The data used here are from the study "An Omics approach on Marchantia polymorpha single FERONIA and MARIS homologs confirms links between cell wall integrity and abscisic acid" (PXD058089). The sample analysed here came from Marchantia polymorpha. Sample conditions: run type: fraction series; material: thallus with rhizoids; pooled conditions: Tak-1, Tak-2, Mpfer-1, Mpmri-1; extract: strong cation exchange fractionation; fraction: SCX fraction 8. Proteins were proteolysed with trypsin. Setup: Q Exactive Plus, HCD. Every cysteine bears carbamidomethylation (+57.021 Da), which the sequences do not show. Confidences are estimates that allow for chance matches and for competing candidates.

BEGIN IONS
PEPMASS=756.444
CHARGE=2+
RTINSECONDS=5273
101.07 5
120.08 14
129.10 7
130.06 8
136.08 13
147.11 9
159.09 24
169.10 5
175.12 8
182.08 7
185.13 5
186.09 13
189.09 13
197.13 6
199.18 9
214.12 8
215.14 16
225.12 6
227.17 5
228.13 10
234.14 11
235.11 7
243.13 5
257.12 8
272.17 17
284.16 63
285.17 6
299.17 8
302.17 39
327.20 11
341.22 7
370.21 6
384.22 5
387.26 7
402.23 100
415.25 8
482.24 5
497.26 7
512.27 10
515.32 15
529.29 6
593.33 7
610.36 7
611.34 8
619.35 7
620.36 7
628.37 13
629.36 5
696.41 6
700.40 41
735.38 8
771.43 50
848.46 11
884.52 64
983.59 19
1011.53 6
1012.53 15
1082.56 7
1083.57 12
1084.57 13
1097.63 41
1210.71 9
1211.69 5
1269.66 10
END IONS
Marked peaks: 147.11 y1 +K, 234.14 y2 +S, 402.23 y4 +PA, 700.40 y7 +GQL, 771.43 y8 +A, 884.52 y9 +L, 983.59 y10 +V, 1097.63 y11 +N, 1210.71 y12 +I, 189.09 b2 +TS, 302.17 b3 +L, 415.25 b4 +I, 628.37 b6 +NV, 129.10 y1-H2O, 384.22 y4-H2O, 284.16 b3-H2O, 512.27 b5-NH3, 610.36 b6-H2O, 611.34 b6-NH3, 387.26 a4, 169.10 int. PA, 185.13 int. LA, 186.09 int. GQ, 199.18 int. LI-CO, 214.12 int. NV, 227.17 int. LI, 228.13 int. IN, 257.12 int. AGQ, 299.17 int. GQL, 327.20 int. INV, 341.22 int. LIN, 370.21 int. LAGQ, 101.07 immonium Q
Top hit: TSLINVLAGQLPASK (confidence 0.99)
PTMs: none
Bonds covered: 10 of 14
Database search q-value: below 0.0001
Precursor neutral mass: 1510.873 Da